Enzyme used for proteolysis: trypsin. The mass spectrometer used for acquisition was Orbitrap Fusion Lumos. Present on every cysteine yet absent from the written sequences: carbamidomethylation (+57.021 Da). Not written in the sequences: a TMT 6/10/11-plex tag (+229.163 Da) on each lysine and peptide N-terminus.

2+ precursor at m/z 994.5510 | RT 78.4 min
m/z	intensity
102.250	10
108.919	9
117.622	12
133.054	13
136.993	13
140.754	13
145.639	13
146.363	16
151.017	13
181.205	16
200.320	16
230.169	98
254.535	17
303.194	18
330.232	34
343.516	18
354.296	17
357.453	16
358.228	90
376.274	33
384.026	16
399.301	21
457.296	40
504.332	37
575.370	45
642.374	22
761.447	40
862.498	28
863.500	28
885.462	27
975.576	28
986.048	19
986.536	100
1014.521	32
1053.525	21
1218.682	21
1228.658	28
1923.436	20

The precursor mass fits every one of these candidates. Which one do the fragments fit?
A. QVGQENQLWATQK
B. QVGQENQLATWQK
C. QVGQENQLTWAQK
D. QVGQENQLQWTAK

(C)
b and y ion matches: 8 for A, 8 for B, 10 for C and 7 for D.

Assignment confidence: confident, 99%
Fragment assignments:
y1	376.27
y2	504.33
y3	575.37
y4	761.45
y5	862.50
y6	975.58
b1	358.23
b2	457.30
b4	642.37
b6	885.46
a1	330.23
intact tag	230.17
y5 iso1	863.50